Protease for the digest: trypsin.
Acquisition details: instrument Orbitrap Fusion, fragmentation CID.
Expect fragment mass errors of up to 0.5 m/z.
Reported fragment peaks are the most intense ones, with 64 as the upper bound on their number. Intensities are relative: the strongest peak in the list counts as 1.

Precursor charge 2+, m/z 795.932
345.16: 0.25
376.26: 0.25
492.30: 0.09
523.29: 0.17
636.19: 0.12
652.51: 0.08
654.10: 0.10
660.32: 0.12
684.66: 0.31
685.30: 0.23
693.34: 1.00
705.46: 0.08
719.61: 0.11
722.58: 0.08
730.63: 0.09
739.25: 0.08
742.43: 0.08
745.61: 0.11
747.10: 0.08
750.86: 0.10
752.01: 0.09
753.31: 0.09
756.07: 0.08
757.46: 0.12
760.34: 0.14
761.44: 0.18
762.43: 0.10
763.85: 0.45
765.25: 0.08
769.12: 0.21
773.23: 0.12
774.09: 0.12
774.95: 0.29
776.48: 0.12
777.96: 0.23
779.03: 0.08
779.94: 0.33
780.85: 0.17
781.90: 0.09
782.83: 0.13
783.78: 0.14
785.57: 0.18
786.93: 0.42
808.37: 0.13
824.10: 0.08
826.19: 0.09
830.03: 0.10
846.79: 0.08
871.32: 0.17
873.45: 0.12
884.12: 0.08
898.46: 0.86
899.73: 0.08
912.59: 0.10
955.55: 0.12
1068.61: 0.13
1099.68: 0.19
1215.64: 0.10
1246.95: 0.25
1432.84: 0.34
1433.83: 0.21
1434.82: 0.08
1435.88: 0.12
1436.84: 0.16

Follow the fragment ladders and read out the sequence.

The precursor's neutral mass is 1589.849 Da, given m/z 795.932 and charge 2+.

y-ion ladder, read starting at the C-terminus, from H2O plus a proton (19.018):
y1 376.26: +357.24 = K(+229.16)
y2 523.29: +147.03 = F
y? 693.34: +170.05 = tentatively A + V, or G + L/I, order unknown
y? 808.37: +115.03 = D
y? 955.55: +147.18 = F
y? 1099.68: +144.13 = tentatively G + S, order unknown
What is left from the last y ion to MH+: 491.18 = tentatively D + F, or D + M(+15.99), or M + M, or V + Y, after taking off the terminal +229.16, order unknown

Starting from a proton (1.007), the b series reads from the N-terminus:
b1 345.16: +344.15 = D with the terminal +229.16
b2 492.30: +147.14 = F
b4 636.19: +143.89 = tentatively G + S, order unknown
b6 898.46: +262.27 = tentatively D + F, or D + M(+15.99), or M + M, or V + Y, order unknown
b? 1068.61: +170.15 = tentatively A + V, or G + L/I, order unknown
b? 1215.64: +147.03 = F
From the final b ion to the full peptide (MH+, water subtracted): 357.21 = K(+229.16)

The steps fix (+229.16)-DF{143.89}FD{170.15}FK(+229.16), where a mass stands for residues that they leave open.

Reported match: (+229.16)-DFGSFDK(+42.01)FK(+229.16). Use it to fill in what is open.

The gap of 143.89 is GS, calculated 144.053.
The gap of 170.15 is K(+42.01), calculated 170.106.
Whole peptide: calculated 1589.850 Da, measured 1589.849.

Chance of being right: 0.99
What each peak is: {"345.16": "b1", "376.26": "y1", "492.30": "b2", "523.29": "y2", "636.19": "b4", "693.34": "y3", "765.25": "b5-H2O", "786.93": "precursor-H2O(2+)", "808.37": "y4", "898.46": "b6", "955.55": "y5", "1068.61": "b7", "1099.68": "y7", "1215.64": "b8"}